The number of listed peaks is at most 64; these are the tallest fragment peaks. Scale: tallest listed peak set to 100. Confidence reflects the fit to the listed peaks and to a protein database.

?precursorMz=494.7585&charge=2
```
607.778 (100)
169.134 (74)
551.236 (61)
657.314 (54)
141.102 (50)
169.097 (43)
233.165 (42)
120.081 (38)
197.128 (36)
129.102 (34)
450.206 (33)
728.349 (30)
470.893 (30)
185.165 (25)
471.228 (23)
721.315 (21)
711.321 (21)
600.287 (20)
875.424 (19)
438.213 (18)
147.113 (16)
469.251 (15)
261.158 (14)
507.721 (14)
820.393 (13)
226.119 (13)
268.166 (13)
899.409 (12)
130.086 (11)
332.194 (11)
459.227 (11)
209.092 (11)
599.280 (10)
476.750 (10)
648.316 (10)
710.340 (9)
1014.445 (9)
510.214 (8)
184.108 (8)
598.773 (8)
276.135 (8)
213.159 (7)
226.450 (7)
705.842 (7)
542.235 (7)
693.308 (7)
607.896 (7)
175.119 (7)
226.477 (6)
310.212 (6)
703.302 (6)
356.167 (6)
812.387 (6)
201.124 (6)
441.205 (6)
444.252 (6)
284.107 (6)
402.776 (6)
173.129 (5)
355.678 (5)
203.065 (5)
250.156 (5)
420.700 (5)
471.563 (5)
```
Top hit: LFQMHANK 0.90
Modified residues: none
Elemental formula: C44H69N13O11S
Intensity explained: 32%
Bonds covered: 7 of 7
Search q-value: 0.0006
Measured neutral mass: 987.502 Da
Order taken from the database: none
Fragment matches: 120.081: immonium F | 129.102: y1-H2O | 130.086: y1-NH3 | 147.113: y1 | 233.165: a2 | 261.158: b2 | 332.194: y3 | 355.678: b6-H2O++ | 356.167: b6-NH3++ | 438.213: y7++ | 469.251: y4 | 600.287: y5 | 657.314: b5 | 710.340: b6-H2O | 711.321: b6-NH3 | 728.349: b6 | 875.424: y7

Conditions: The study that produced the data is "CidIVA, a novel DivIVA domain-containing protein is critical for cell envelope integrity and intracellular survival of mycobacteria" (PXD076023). Experimental condition: organism: Mycobacterium smegmatis; material: cell lysate immunoprecipitate; treatment: anti-FLAG pull-down; time: 12 h growth. The protein sample was treated with trypsin for digestion. The peptide ions were fragmented by HCD; the mass spectrometer was orbitrap.